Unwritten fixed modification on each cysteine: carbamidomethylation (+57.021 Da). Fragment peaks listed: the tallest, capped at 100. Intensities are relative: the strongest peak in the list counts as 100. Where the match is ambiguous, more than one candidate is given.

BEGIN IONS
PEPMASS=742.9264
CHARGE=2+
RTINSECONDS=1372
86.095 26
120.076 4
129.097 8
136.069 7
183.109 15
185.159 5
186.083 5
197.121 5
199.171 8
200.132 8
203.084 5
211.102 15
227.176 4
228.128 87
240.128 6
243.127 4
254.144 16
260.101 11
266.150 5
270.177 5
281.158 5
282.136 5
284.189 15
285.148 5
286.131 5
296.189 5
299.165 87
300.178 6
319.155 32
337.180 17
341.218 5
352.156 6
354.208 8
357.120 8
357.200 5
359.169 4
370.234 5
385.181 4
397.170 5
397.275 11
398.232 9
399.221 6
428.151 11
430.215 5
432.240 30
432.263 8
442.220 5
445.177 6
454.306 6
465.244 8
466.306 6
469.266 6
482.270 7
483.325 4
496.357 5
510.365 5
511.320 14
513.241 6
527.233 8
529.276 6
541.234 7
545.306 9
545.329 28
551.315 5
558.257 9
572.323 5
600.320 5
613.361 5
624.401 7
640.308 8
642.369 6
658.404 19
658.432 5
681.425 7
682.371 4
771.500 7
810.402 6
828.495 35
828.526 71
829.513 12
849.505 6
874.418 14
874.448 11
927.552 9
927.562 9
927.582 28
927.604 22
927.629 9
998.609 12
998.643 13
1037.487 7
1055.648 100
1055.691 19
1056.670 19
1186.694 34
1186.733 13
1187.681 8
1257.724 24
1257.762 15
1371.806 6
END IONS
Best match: LNAMGAVGLILLGDK - 0.99
Mods: none
Formula: C66H117N17O19S
Calculated mass: 1483.8432 Da
Error: -3.4 ppm
Explained intensity: 56%
Bond coverage: 12 of 14
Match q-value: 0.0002
Observed mass: 1483.838 Da
Fragment annotation: 319.155 is y3; 432.240 is y4; 545.329 is y5; 658.404 is y6; 771.500 is y7; 828.526 is y8; 927.582 is y9; 998.609 is y10; 1055.648 is y11; 1186.694 is y12; 1257.724 is y13; 1371.806 is y14; 228.128 is b2; 299.165 is b3; 430.215 is b4; 558.257 is b6; 211.102 is b2-NH3; 281.158 is b3-H2O; 282.136 is b3-NH3; 541.234 is b6-NH3; 640.308 is b7-NH3; 810.402 is b9-NH3; 200.132 is a2; 203.084 is int AM; 227.176 is int LI; 260.101 is int AMG; 270.177 is int VGL; 341.218 is int AVGL; 359.169 is int MGAV; 397.275 is int GLIL; 399.221 is int LLGD; 86.095 is Imm-L/I; 1187.681 is y12 M+1

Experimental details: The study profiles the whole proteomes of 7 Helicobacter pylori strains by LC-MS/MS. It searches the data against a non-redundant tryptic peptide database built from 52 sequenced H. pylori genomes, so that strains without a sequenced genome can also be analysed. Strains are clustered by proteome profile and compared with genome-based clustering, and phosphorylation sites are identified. Proteins were subjected to digestion with trypsin.